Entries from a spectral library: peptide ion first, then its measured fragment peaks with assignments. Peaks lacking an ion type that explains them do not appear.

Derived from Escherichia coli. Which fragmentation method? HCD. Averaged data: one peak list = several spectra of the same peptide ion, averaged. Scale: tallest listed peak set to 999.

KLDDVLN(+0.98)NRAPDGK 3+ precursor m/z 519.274
-----
	(129.1023 | 999) (y(1)-H2O)
	(130.0864 | 170) (y(1)-NH3)
	(147.1127 | 265) (y(1))
	(186.1235 | 112) (y(2)-H2O)
	(187.1076 | 102) (y(2)-NH3)
	(204.1342 | 748) (y(2))
	(319.1610 | 121) (y(3))
	(330.1293 | 122) (internal DDV)
	(344.1442 | 127) (internal LDD)
	(357.2132 | 65) (b(3))
	(379.2006 | 387) (y(7)++)
	(416.2145 | 71) (y(4))
	(436.7143 | 89) (y(8)++)
	(472.2405 | 81) (b(4))
	(493.2569 | 80) (y(9)++)
	(513.6000 | 134) (parent-NH3+++)
	(542.7912 | 69) (y(10)++)
	(571.3082 | 95) (b(5))
	(600.3043 | 82) (y(11)++)
	(657.8171 | 209) (y(12)++)
	(668.3307 | 71) (b(12)-NH3++)
	(676.8435 | 258) (b(12)++)
	(705.3572 | 62) (b(13)++)
	(714.3586 | 209) (y(13)++)
	(757.3945 | 154) (y(7))
	(799.4159 | 112) (b(7))
	(872.4212 | 264) (y(8))
	(985.5065 | 134) (y(9))
-----
Estimated confidence: confident, 99%